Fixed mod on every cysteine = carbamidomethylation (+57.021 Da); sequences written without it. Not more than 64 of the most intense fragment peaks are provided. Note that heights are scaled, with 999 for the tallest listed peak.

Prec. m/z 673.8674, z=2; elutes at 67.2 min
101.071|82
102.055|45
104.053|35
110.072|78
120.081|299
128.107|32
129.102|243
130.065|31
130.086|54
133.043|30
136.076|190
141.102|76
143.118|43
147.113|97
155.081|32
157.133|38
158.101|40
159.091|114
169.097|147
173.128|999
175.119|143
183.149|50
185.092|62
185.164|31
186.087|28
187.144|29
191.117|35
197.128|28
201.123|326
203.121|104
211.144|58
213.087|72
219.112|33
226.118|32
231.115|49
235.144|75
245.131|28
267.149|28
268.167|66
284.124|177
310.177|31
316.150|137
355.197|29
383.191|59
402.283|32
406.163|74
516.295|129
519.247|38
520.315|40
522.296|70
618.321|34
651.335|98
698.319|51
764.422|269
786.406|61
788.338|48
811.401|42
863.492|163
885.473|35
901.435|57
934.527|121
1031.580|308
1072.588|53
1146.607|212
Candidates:
- TVDPAVLEM[Dioxidation]LVK: fairly confident
PTMs: dioxidation on M9 | Precursor mass error: +2.9 ppm | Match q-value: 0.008 | Precursor neutral mass: 1345.720 Da
Ion assignments: 102.055 (imm E) | 104.053 (imm M) | 129.102 (y1-H2O) | 130.086 (y1-NH3) | 141.102 (internal PA-CO) | 147.113 (y1) | 169.097 (internal PA) | 173.128 (a2) | 185.092 (internal DP-CO) | 201.123 (b2) | 213.087 (internal DP) | 268.167 (internal PAV) | 284.124 (internal DPA) | 316.150 (b3) | 383.191 (internal VDPA) | 406.163 (internal LEM[Dioxidation]) | 516.295 (y9^2) | 519.247 (internal LEM[Dioxidation]L) | 522.296 (y4) | 651.335 (y5) | 764.422 (y6) | 863.492 (y7) | 934.527 (y8) | 1031.580 (y9) | 1146.607 (y10)

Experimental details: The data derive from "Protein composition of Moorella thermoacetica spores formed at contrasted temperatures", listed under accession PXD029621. Species sampled: Moorella thermoacetica ATCC 39073. Digestion enzyme: trypsin. Instrument: Exactive Plus; fragmentation: HCD.